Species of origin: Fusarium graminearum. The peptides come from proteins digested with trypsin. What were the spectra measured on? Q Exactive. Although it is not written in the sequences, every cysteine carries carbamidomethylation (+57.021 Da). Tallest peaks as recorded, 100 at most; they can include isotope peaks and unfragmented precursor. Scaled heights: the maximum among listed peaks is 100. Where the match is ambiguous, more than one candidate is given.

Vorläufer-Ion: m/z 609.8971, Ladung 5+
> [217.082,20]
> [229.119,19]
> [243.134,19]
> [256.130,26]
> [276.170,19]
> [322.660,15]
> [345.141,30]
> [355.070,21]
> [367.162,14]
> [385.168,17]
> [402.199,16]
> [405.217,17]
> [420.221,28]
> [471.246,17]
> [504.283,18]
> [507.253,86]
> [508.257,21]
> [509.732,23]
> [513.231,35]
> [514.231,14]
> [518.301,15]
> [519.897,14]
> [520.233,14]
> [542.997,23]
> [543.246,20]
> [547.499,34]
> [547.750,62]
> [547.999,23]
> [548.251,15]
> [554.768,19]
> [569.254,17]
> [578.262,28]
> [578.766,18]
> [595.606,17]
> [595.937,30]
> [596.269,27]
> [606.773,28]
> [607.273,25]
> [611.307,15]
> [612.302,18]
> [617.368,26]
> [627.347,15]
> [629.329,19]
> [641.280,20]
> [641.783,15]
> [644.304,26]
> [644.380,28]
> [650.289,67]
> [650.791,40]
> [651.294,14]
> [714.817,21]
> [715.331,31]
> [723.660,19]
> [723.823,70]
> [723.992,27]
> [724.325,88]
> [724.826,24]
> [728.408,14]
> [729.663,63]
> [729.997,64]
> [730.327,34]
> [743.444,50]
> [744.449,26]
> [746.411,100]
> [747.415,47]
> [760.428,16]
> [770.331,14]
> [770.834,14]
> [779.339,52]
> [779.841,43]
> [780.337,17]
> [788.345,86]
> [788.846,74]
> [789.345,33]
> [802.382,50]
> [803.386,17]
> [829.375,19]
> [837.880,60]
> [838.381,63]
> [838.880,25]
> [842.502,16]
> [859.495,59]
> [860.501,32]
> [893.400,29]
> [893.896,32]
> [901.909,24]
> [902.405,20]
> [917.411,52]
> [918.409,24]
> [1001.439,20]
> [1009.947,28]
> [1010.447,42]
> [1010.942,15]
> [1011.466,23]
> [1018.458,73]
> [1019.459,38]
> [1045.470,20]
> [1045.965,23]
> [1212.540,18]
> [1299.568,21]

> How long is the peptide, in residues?
Length: 28 residues.

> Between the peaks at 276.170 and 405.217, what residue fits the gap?
The interval measures 129.047 and matches glutamate (E), residue mass 129.043.

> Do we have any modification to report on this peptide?
No reportable modification.

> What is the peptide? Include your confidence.
FKEVLELPASEQVEFSGHTDSAHSGSTR, secure

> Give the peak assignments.
217.08 is internal SE, 229.12 is internal EV, 243.13 is internal LE, 256.13 is internal PAS, 276.17 is b(2), 322.66 is y(6)++, 345.14 is internal SEQ, 405.22 is b(3), 420.22 is y(4), 471.25 is internal EVLE, 504.28 is b(4), 507.25 is y(5), 508.26 is y(5) M+1, 509.73 is y(10)++, 513.23 is internal PASEQ, 514.23 is internal PASEQ M+1, 569.25 is y(11)-H2O++, 578.26 is y(11)++, 578.77 is y(11)++ M+1, 606.77 is y(12)++, 607.27 is y(12)++ M+1, 612.30 is internal PASEQV, 617.37 is b(5), 641.28 is y(13)-H2O++, 641.78 is y(13)-H2O++ M+1, 650.29 is y(13)++, 650.79 is y(13)++ M+1, 651.29 is y(13)++ M+2, 714.82 is y(14)-H2O++, 723.82 is y(14)++, 724.33 is y(14)++ M+1, 724.83 is y(14)++ M+2, 729.66 is y(21)+++, 730.00 is y(21)+++ M+1, 730.33 is y(21)+++ M+2, 746.41 is b(6), 747.42 is b(6) M+1, 779.34 is y(15)-H2O++, 779.84 is y(15)-H2O++ M+1, 780.34 is y(15)-H2O++ M+2, 788.35 is y(15)++, 788.85 is y(15)++ M+1, 789.35 is y(15)++ M+2, 802.38 is y(8), 803.39 is y(8) M+1, 837.88 is y(16)++, 838.38 is y(16)++ M+1, 838.88 is y(16)++ M+2, 859.50 is b(7), 860.50 is b(7) M+1, 893.40 is y(17)-NH3++, 893.90 is y(17)-NH3++ M+1, 901.91 is y(17)++, 902.41 is y(17)++ M+1, 917.41 is y(9), 918.41 is y(9) M+1, 1001.44 is y(10)-NH3, 1009.95 is y(19)++, 1010.45 is y(19)++ M+1, 1010.94 is y(19)++ M+2, 1018.46 is y(10), 1019.46 is y(10) M+1, 1045.47 is y(20)++, 1045.97 is y(20)++ M+1, 1212.54 is y(12), 1299.57 is y(13)

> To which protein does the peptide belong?
Uncharacterized protein (FUG_LOCUS431643, A0A2H3FS21, Gibberella zeae), residues 221 to 248.